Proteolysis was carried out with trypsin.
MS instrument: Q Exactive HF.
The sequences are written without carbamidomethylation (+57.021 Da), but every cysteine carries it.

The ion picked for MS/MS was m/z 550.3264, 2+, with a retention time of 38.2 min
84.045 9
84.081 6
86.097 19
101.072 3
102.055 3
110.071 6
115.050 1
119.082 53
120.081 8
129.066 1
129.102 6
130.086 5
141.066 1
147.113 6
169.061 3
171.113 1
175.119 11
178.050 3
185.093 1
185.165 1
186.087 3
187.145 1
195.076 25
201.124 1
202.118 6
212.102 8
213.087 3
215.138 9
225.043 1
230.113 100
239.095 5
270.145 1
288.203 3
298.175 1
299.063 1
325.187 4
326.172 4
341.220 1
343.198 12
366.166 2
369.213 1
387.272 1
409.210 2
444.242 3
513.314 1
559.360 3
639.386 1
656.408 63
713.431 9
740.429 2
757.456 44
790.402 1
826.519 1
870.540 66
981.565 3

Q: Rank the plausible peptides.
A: TQITPTAVIR
Confidence: 99%

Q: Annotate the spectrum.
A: 84.045 = imm Q-NH3 | 86.097 = imm L/I | 101.072 = imm Q | 171.113 = int. AV | 175.119 = y1 | 187.145 = int. IT-CO | 202.118 = a2 | 212.102 = b2-H2O | 213.087 = b2-NH3 | 215.138 = int. IT | 230.113 = b2 | 270.145 = int. PTA | 288.203 = y2 | 325.187 = b3-H2O | 326.172 = b3-NH3 | 343.198 = b3 | 369.213 = int. PTAV | 387.272 = y3 | 444.242 = b4 | 559.360 = y5 | 639.386 = y6-NH3 | 656.408 = y6 | 740.429 = y7-NH3 | 757.456 = y7 | 870.540 = y8 | 981.565 = y9-NH3